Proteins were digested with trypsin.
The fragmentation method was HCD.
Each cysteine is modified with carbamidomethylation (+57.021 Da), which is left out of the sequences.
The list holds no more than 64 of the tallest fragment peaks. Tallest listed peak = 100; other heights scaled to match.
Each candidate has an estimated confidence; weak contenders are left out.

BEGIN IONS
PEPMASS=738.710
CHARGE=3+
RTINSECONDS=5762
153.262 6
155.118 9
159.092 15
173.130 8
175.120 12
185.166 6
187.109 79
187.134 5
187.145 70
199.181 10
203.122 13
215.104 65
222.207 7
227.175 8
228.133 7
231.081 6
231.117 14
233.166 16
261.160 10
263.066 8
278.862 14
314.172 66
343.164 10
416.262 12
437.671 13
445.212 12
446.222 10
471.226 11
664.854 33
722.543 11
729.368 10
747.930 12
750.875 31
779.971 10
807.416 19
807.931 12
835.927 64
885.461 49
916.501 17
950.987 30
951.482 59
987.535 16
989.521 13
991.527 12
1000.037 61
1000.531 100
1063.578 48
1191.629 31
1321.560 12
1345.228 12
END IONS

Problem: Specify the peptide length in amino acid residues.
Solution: The peptide is 19 residues long.

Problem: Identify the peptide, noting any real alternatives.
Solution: DVVMVGLGDHQFQMQLLQR
Estimated confidence: 99%

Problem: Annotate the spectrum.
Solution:
* 175.120 = y_1
* 416.262 = y_3
* 916.501 = y_7
* 1063.578 = y_8
* 1191.629 = y_9
* 664.854 = y_10^2+
* 750.875 = y_12^2+
* 807.416 = y_13^2+
* 835.927 = y_14^2+
* 885.461 = y_15^2+
* 950.987 = y_16^2+
* 1000.531 = y_17^2+
* 215.104 = b_2
* 314.172 = b_3
* 445.212 = b_4
* 991.527 = y_17-18^2+
* 187.109 = a_2
* 199.181 = int. LL-28
* 203.122 = int. VM-28
* 227.175 = int. LL
* 228.133 = int. GLG
* 231.117 = int. VM
* 343.164 = int. GLGD
* 951.482 = y_16^2+ isotope

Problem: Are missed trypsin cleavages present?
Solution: No.

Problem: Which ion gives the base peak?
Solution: m/z 1000.531 is identified as y_17^2+, representing the last 17 residues (VMVGLGDHQFQMQLLQR), charge 2+.